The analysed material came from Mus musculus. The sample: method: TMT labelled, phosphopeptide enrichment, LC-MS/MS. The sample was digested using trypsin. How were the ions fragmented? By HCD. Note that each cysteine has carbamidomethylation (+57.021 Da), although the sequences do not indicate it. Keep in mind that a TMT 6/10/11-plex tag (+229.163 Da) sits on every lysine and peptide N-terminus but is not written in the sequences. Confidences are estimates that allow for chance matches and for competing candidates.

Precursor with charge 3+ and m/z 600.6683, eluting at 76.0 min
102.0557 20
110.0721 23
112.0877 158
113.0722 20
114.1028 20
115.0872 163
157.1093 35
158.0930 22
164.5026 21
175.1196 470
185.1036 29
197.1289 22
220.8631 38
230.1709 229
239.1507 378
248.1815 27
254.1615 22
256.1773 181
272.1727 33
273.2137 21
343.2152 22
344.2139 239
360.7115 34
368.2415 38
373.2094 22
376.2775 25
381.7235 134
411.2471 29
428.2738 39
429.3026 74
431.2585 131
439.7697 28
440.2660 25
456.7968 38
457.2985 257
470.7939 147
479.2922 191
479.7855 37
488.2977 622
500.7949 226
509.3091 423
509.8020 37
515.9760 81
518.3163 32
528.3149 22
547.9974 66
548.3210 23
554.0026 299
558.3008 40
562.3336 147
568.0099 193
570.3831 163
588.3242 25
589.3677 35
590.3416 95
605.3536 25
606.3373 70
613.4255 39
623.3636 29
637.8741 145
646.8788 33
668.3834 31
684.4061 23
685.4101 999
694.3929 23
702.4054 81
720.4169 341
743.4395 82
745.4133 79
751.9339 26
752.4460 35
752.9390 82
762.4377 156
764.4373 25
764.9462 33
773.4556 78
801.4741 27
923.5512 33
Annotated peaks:
m/z 175.1196: y(1) +R
m/z 428.2738: y(3) +PR
m/z 558.3008: y(9)²⁺
m/z 344.2139: b(1) +N
m/z 457.2985: b(2) +I
m/z 570.3831: b(3) +L
m/z 685.4101: b(4) +D
m/z 470.7939: b(6)²⁺ +VR
m/z 157.1093: y(1)-H2O
m/z 158.0930: y(1)-NH3
m/z 411.2471: y(3)-NH3
m/z 762.4377: y(7)-H3PO4
m/z 381.7235: y(7)-H3PO4²⁺
m/z 509.3091: y(9)-H3PO4²⁺
m/z 623.3636: y(11)-H3PO4²⁺
m/z 668.3834: b(4)-NH3
m/z 923.5512: b(6)-NH3
m/z 637.8741: b(10)-H3PO4²⁺
m/z 429.3026: a(2)
m/z 568.0099: prec-H3PO4³⁺
m/z 254.1615: internal RP
m/z 256.1773: internal VR
m/z 112.0877: imm R-NH3
m/z 230.1709: cleaved tag
Best match: NILDVRPPAS(ph)PRR (prob. 0.99)
PTMs: phosphorylation on S10
Formula: C72[13C]4H132N24[15N]O23P
Calculated monoisotopic mass: 1798.9770 Da
Mass error: +3.4 ppm
Cleavages seen: 7 of 12
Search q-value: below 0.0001
From protein: Coronin-6 (Coro6, Q920M5)
Protein positions: 409-421
Measured neutral mass: 1798.983 Da
Residues the ladder does not order: V5-R6, P7-S10, P11-R12